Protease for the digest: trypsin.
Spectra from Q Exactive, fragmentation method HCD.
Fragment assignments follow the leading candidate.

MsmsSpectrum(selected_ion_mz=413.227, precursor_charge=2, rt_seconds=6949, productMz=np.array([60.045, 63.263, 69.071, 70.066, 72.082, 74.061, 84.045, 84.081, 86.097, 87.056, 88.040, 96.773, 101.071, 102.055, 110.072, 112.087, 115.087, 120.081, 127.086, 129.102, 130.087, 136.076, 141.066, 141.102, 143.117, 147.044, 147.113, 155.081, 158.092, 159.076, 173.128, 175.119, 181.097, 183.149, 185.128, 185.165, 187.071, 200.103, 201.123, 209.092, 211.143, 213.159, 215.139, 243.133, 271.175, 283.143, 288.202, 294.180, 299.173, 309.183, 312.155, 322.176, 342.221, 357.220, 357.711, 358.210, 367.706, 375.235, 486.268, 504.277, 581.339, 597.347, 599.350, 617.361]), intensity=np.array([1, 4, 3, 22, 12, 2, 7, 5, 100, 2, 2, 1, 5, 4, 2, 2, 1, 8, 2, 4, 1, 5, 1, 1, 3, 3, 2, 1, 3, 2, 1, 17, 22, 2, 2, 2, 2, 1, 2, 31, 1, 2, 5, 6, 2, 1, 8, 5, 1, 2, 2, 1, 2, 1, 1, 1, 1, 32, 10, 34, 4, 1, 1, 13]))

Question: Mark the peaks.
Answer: 175.119 -> y1 +R, 288.202 -> y2 +L, 375.235 -> y3 +S, 504.277 -> y4 +E, 617.361 -> y5 +I, 309.183 -> y5^2+, 357.711 -> y6^2+ +P, 209.092 -> b2 +[Gln->pyro-Glu]-QP, 322.176 -> b3 +I, 158.092 -> y1-NH3, 271.175 -> y2-NH3, 357.220 -> y3-H2O, 358.210 -> y3-NH3, 486.268 -> y4-H2O, 599.350 -> y5-H2O, 84.045 -> a1, 181.097 -> a2, 294.180 -> a3, 173.128 -> SL-CO internal, 183.149 -> PI-CO internal, 201.123 -> SL internal, 211.143 -> PI internal, 215.139 -> IE-CO internal, 243.133 -> IE internal, 60.045 -> S immonium, 70.066 -> P immonium, 86.097 -> L/I immonium, 101.071 -> Q immonium, 102.055 -> E immonium, 112.087 -> R-NH3 immonium

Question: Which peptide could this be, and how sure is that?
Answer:
1. [Gln->pyro-Glu]-QPIESLR - very high

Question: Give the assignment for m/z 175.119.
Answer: m/z 175.119 represents y1, namely the last residue (R), charge 1+.

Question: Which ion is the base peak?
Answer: mz=86.097; ion=L/I immonium; description=the immonium ion of leucine or isoleucine

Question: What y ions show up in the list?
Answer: y1, y2, y3, y4, y5 and y6.

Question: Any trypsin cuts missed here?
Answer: There are none.